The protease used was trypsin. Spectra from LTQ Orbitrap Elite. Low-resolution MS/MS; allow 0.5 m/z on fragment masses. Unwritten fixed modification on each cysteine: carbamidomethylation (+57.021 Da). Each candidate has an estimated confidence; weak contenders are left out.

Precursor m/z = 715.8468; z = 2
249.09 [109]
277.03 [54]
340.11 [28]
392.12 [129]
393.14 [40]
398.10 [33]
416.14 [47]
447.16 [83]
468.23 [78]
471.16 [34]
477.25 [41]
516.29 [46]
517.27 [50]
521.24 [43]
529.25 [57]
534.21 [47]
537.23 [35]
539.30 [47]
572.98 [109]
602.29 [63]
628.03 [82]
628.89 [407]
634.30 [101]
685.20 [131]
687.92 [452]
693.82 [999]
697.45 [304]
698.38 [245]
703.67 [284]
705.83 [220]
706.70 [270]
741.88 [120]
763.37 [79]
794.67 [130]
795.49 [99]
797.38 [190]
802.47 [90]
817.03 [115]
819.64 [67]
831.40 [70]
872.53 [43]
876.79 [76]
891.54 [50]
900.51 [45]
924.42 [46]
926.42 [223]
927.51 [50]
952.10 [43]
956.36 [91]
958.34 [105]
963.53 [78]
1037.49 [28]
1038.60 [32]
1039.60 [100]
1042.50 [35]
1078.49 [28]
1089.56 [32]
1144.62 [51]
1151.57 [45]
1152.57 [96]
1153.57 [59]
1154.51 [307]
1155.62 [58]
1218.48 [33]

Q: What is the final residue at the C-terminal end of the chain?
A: Lysine (K).

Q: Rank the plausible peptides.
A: YLDLEEEADTTK(+4) [0.99]

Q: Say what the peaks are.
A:
mz,ion
468.23,y4
539.30,y5 +A
797.38,y7 +EE
926.42,y8 +E
1039.60,y9 +L
1154.51,y10 +D
277.03,b2 +YL
392.12,b3 +D
634.30,b5 +LE
763.37,b6 +E
963.53,b8 +EA
1078.49,b9 +D
521.24,y5-H2O
249.09,a2
477.25,a4
1151.57,a10
706.70,p-H2O^2+
393.14,b3 isotope
927.51,y8 isotope
1155.62,y10 isotope

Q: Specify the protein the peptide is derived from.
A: BAG family molecular chaperone regulator 5 (BAG5, Q9UL15), residues 255 to 266.

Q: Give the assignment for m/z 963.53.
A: The peak at m/z 963.53 belongs to b8, i.e. the first 8 residues (YLDLEEEA), charge 1+.

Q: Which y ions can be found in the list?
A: y4, y5, y7, y8, y9 and y10.